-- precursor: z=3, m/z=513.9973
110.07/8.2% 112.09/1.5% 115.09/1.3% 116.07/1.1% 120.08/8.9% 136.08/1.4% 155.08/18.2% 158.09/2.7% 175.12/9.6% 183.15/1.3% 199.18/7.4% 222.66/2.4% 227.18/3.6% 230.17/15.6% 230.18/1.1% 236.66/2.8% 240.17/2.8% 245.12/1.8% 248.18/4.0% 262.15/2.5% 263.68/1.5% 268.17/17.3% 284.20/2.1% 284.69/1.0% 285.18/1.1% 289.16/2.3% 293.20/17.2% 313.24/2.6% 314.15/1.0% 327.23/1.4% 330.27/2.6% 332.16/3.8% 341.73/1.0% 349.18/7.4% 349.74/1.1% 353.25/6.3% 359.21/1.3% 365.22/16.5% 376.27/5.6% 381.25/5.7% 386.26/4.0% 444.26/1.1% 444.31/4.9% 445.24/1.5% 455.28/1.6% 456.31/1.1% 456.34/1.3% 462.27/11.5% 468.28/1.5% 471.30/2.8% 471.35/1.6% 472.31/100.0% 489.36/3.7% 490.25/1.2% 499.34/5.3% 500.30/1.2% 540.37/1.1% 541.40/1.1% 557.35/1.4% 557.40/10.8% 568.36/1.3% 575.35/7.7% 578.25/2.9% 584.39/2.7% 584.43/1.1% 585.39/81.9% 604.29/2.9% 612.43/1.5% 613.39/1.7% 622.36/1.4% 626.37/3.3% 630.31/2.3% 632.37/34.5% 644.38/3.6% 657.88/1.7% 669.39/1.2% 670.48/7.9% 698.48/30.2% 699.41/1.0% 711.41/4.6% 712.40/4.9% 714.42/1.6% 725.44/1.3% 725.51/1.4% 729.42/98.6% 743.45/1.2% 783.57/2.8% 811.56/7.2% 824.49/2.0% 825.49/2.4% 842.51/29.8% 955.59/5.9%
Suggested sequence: NK(+229.16)LILPGLISSR (prob. 99%)
Chemical formula: C67[13C]4H127N18[15N]O18; Precursor mass error: -0.7 ppm; Backbone bonds with an ion: 10 of 11; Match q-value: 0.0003; Measured neutral mass: 1538.970 Da
Fragment ions: 112.09 = Imm-R-NH3, 155.08 = internal PG, 158.09 = y_1-NH3, 175.12 = y_1, 199.18 = internal LI-CO, 227.18 = internal LI, 230.17 = whole tag, 236.66 = b_2^2, 245.12 = y_2-NH3, 262.15 = y_2, 268.17 = internal LPG, 284.20 = b_3-H2O^2, 284.69 = b_3-NH3^2, 293.20 = b_3^2, 332.16 = y_3-NH3, 349.18 = y_3, 349.74 = b_4^2, 365.22 = y_7^2, 381.25 = internal ILPG, 444.31 = a_2, 445.24 = y_4-NH3, 455.28 = b_2-NH3, 462.27 = y_4, 468.28 = internal PGLIS, 471.35 = internal K(+229.16)L, 472.31 = b_2, 557.40 = a_3, 568.36 = b_3-NH3, 575.35 = y_5, 584.43 = internal K(+229.16)LI, 585.39 = b_3, 632.37 = y_6, 670.48 = a_4, 698.48 = b_4, 711.41 = y_7-H2O, 712.40 = y_7-NH3, 729.42 = y_7, 783.57 = a_5, 811.56 = b_5, 824.49 = y_8-H2O, 825.49 = y_8-NH3, 842.51 = y_8, 955.59 = y_9

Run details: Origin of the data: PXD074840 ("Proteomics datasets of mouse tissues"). The sample analysed here came from Mus musculus. Tissue-resolved proteome and N-glycoproteome atlas of adult male and female C57BL/6N mice across many tissues. Each tissue was analysed as a TMT 11-plex set of five males and five females plus a pooled reference. Sample conditions: strain: C57BL/6N; sex: male and female mixed in TMT set. Digestion: trypsin. Spectra were acquired by HCD fragmentation; the instrument was Orbitrap Exploris 240.